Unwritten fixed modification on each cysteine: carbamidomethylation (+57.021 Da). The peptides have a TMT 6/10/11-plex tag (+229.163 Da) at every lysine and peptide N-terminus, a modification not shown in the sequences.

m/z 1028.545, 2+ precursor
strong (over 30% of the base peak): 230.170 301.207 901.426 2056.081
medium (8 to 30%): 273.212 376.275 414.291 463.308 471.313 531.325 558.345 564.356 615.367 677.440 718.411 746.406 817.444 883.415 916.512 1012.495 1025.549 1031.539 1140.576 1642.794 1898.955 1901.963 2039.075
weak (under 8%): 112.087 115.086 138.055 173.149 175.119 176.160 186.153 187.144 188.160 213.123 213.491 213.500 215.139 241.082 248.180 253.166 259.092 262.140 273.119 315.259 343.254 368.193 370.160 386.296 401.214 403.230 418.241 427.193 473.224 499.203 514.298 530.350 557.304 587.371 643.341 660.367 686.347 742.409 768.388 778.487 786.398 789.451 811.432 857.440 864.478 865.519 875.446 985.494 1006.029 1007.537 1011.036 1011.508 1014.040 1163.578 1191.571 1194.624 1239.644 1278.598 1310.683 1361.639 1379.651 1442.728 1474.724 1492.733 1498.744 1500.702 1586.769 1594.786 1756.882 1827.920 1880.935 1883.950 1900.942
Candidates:
  ALGSGMAVDCSTLTSK, confident
Modifications: only the fixed ones; Formula: C80[13C]8H152N20[15N]2O29S2; Intensity explained: 67%; Bond coverage: 15 of 15; From protein: Tumor-associated calcium signal transducer 2 (TACSTD2, P09758); Taxon: Homo sapiens
Peak annotations: [(187.144, "int TL-CO"), (215.139, "int TL"), (230.170, "intact tag"), (273.212, "a1"), (301.207, "b1"), (376.275, "y1"), (386.296, "a2"), (414.291, "b2"), (463.308, "y2"), (471.313, "b3"), (530.350, "a4"), (558.345, "b4"), (564.356, "y3"), (587.371, "a5"), (615.367, "b5"), (677.440, "y4"), (718.411, "a6"), (746.406, "b6"), (778.487, "y5"), (789.451, "a7"), (817.444, "b7"), (865.519, "y6"), (916.512, "b8"), (1007.537, "y7-H2O"), (1025.549, "y7"), (1031.539, "b9"), (1140.576, "y8"), (1163.578, "a10"), (1191.571, "b10"), (1239.644, "y9"), (1278.598, "b11"), (1310.683, "y10"), (1361.639, "b12-H2O"), (1379.651, "b12"), (1474.724, "b13-H2O"), (1492.733, "b13"), (1498.744, "y12"), (1642.794, "y14"), (2056.081, "precursor")]

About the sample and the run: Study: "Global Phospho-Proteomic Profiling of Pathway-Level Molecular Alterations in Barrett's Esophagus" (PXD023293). The sample under study is from Homo sapiens. Conditions of this sample: material: esophageal biopsy; multiplexed: Barrett's esophagus, paired adjacent normal and non-Barrett's control biopsies. The sample was digested using trypsin. The instrument was Q Exactive HF-X. Processing: isotope clusters collapsed and converted to charge 1; other peaks left as measured.